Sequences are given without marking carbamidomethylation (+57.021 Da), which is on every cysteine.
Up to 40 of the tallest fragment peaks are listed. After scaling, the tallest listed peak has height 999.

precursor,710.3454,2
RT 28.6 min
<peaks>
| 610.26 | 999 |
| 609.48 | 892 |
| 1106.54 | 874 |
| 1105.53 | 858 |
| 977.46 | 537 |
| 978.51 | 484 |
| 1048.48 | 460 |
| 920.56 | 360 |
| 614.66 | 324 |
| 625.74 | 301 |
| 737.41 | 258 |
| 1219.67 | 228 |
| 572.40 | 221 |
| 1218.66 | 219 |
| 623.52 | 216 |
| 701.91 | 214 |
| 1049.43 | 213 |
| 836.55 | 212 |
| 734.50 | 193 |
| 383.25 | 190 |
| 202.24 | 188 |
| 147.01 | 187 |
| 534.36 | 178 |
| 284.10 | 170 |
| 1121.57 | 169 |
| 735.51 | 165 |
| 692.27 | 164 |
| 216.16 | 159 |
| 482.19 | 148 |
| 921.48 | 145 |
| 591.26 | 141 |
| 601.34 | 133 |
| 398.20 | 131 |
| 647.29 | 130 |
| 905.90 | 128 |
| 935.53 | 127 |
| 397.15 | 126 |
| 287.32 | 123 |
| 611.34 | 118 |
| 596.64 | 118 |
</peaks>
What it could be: {"GASVGAGGESLGQSSR": "99%"}
Molecular formula: C55H94N20O24 | Calculated monoisotopic mass: 1418.6750 Da | Share of listed intensity explained: 31% | Order not fixed by the main ion series: G1-S3, G8-E9, G12-R16
Annotation: 534.36 [y5], 647.29 [y6], 734.50 [y7], 920.56 [y9], 977.46 [y10], 1048.48 [y11], 1105.53 [y12], 216.16 [b3], 482.19 [b7-H2O], 287.32 [a4], 921.48 [y9 13C], 1049.43 [y11 13C]

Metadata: The analysed material came from Arabidopsis thaliana. Anti-GFP immunoprecipitation of MAKR5-GFP, SDS-PAGE, in-gel trypsin digestion (5 lane slices for shotgun, or MAKR5 band for phospho analysis); nano-LC C18 on an Orbitrap Fusion, DDA top speed, HCD, ion-trap MS2. Protein digestion was performed with trypsin. Acquired on Orbitrap Fusion. Fragment tolerance: 0.5 m/z.